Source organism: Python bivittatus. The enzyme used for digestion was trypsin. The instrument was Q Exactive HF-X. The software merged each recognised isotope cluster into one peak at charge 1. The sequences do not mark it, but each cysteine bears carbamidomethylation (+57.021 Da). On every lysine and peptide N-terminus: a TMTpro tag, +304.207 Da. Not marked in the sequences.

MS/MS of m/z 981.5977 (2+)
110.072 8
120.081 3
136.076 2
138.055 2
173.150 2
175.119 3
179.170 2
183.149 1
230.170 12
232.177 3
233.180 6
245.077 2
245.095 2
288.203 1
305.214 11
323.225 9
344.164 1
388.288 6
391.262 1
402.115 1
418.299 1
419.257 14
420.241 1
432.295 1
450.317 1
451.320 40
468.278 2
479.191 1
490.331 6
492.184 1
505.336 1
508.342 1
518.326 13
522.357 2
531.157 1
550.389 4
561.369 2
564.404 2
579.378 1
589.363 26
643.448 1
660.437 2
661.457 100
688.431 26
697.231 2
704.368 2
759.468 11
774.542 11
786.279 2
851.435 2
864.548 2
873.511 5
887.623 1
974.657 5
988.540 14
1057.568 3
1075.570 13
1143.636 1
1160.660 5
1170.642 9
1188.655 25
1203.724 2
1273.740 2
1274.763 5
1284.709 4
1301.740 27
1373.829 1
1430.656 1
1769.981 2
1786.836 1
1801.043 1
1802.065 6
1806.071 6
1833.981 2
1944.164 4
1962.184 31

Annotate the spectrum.
451.320 is y1 +K; 564.404 is y2 +L; 661.457 is y3 +P; 774.542 is y4 +I; 887.623 is y5 +L; 974.657 is y6 +S; 1203.724 is y8 +ND; 1274.763 is y9 +A; 1373.829 is y10 +V; 419.257 is b1 +N; 518.326 is b2 +V; 589.363 is b3 +A; 688.431 is b4 +V; 759.468 is b5 +A; 873.511 is b6 +N; 988.540 is b7 +D; 1075.570 is b8 +S; 1188.655 is b9 +L; 1301.740 is b10 +I; 643.448 is y3-H2O; 1057.568 is b8-H2O; 1170.642 is b9-H2O; 1284.709 is b10-NH3; 391.262 is a1; 490.331 is a2; 561.369 is a3; 660.437 is a4; 1160.660 is a9; 1273.740 is a10; 1962.184 is prec; 305.214 is tag ion

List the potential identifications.
NVAVANDSLIPLK (0.99)